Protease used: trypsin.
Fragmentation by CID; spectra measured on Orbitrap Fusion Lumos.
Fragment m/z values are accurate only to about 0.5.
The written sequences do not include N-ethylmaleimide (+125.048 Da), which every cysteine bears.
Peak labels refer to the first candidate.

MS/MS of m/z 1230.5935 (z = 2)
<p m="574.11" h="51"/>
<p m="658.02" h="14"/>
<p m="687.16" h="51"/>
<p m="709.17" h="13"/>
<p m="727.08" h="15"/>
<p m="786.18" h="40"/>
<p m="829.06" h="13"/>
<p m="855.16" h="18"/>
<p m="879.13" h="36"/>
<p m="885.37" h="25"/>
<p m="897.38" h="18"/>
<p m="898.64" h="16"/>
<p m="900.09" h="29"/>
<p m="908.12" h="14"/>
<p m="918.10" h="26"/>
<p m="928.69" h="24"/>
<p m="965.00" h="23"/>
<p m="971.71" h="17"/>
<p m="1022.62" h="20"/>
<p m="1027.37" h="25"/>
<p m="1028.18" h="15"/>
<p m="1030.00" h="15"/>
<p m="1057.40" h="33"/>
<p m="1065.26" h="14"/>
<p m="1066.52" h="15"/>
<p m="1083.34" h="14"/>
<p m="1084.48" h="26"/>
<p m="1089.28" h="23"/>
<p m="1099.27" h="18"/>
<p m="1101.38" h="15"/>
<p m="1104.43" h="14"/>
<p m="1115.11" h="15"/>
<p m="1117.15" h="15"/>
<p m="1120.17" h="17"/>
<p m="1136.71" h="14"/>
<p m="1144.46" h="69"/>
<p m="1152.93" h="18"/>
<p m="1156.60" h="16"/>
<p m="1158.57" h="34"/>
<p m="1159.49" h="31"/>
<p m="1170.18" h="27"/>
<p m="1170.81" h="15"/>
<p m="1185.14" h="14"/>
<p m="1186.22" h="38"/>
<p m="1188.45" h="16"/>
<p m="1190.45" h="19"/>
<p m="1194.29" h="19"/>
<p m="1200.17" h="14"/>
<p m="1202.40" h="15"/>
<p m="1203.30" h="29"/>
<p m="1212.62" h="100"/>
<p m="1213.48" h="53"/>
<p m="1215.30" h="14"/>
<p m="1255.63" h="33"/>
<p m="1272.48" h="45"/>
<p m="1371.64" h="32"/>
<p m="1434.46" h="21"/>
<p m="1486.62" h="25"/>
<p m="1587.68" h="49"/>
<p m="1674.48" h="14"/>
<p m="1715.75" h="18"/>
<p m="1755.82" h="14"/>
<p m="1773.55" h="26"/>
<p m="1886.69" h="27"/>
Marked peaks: y6+ (574.11); y7+ +I (687.16); y8+ +V (786.18); y9+ +V (885.37); y11+ +GD (1057.40); y12+ +S (1144.46); y13+ +Q (1272.48); y14+ +V (1371.64); y15+ +D (1486.62); y16+ +T (1587.68); y17+ +Q (1715.75); b10+ (1089.28); b11+ +V (1188.45); b16+ (1674.48); b17+ +V (1773.55); b18+ +I (1886.69); b7-H2O+ (727.08); b8-H2O+ (855.16)
Peptide call: IGTCGGMQTDVQSGDVVIASGAIR (probable, 90%)
Molecular formula: C101H170N30O37S2; Monoisotopic mass: 2459.1785 Da; Matched intensity: 36%; Bond coverage: 11 of 23; Neutral mass: 2459.172 Da; Order not fixed by the main ion series: I1-M7, G14-D15, A19-R24